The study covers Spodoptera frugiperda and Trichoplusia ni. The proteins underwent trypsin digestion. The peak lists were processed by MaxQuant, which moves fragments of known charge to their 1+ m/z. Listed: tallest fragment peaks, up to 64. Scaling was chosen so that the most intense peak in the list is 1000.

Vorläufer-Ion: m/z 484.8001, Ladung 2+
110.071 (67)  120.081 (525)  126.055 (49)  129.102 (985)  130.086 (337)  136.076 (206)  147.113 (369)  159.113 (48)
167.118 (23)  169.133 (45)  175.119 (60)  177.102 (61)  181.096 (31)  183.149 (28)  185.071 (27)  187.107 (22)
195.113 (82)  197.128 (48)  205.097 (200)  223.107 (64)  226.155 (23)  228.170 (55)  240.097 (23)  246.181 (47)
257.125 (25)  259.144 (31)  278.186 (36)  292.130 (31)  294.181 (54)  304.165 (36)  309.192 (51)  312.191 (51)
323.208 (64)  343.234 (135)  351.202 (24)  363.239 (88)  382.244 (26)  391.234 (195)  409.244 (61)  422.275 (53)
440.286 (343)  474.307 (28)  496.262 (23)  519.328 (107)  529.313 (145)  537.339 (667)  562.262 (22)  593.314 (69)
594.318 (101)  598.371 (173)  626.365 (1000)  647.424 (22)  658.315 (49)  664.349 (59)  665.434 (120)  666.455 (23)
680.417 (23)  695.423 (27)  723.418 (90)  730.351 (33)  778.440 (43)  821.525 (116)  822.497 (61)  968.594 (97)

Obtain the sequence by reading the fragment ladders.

Precursor m/z 484.8001, charge 2+, neutral mass 967.586 Da.

The y ladder begins at 19.018 (water plus a proton) and is read from the C-terminus:
y1 147.113: +128.095 = K
y2 246.181: +99.068 = V
y3 343.234: +97.053 = P
y4 440.286: +97.052 = P
y5 537.339: +97.053 = P
y6 665.434: +128.095 = K
y ion 821.525: +156.091 = a gap that could be R, or G + V
Beyond the last y ion, up to the whole peptide (MH+): 147.07 = F

Reading the b ions from the N-terminus, with a proton (1.007) as the start:
b2 205.097: +204.090 = a gap that could be F + G
b3 304.165: +99.068 = V
b5 529.313: +225.148 = a gap that could be K + P
b6 626.365: +97.052 = P
b7 723.418: +97.053 = P
Taking water and the last b ion from MH+ leaves 227.16 = a gap that could be K + V

Between the cleavages of b 205.097 and y 821.525, by the precursor mass: 57.02 = G

Answer: the peptide is FGVKPPPVK, with calculated mass 967.585 Da.

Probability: 99%
Interpreted peaks: 147.113 [y1], 246.181 [y2], 343.234 [y3], 440.286 [y4], 537.339 [y5], 665.434 [y6], 821.525 [y8], 205.097 [b2], 304.165 [b3], 529.313 [b5], 626.365 [b6], 723.418 [b7], 129.102 [y1-H2O], 130.086 [y1-NH3], 228.170 [y2-H2O], 422.275 [y4-H2O], 177.102 [a2], 598.371 [a6], 695.423 [a7], 968.594 [prec], 167.118 [int(PP-CO)], 169.133 [int(PV-CO)], 195.113 [int(PP)], 197.128 [int(PV)], 226.155 [int(KP)], 294.181 [int(PPV)], 323.208 [int(KPP)], 382.244 [int(GVKP)], 391.234 [int(PPPV)], 120.081 [imm(F)]